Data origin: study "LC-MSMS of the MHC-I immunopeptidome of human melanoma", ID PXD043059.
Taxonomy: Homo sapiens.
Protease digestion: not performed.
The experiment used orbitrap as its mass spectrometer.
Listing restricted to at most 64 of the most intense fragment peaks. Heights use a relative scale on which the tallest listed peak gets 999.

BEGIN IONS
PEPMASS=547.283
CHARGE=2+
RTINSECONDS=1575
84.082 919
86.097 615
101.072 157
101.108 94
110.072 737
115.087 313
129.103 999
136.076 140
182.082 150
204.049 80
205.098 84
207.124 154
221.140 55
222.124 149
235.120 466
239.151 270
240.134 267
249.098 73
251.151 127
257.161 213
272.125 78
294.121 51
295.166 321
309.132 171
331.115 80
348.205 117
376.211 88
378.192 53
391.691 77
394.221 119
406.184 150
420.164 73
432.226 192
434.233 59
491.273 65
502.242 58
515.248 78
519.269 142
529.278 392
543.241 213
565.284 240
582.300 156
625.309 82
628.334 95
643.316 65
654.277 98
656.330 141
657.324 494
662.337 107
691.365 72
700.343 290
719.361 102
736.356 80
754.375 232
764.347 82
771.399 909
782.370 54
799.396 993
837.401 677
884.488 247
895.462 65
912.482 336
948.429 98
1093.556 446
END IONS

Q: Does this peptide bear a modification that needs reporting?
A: No.

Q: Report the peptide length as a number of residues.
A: 9 residues in total.

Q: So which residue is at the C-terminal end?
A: Tyrosine, Y.

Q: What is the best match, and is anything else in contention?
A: KQHGNPHLY [0.99]

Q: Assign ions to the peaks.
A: 84.082 = K-NH3 immonium | 86.097 = L/I immonium | 101.072 = Q immonium | 101.108 = a1 | 110.072 = H immonium | 136.076 = Y immonium | 182.082 = y1 | 207.124 = internal PH-CO | 235.120 = internal PH | 239.151 = b2-H2O | 240.134 = b2-NH3 | 251.151 = internal HL | 257.161 = b2 | 295.166 = y2 | 309.132 = internal HGN | 348.205 = internal PHL | 376.211 = b3-H2O | 391.691 = b7-NH3++ | 394.221 = b3 | 406.184 = internal HGNP | 432.226 = y3 | 529.278 = y4 | 565.284 = b5 | 643.316 = y5 | 662.337 = b6 | 700.343 = y6 | 771.399 = a7 | 782.370 = b7-NH3 | 799.396 = b7 | 837.401 = y7 | 884.488 = a8 | 895.462 = b8-NH3 | 912.482 = b8 | 948.429 = y8-NH3 | 1093.556 = precursor

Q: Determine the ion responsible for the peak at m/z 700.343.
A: Ion y6 is the peak at m/z 700.343: the last 6 residues (GNPHLY), charge 1+.

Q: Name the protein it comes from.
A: Ubiquitin carboxyl-terminal hydrolase 53 (USP53, Q70EK8), residues 500 to 508.

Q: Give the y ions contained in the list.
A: y1, y2, y3, y4, y5, y6 and y7.

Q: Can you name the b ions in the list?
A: b2, b3, b5, b6, b7 and b8.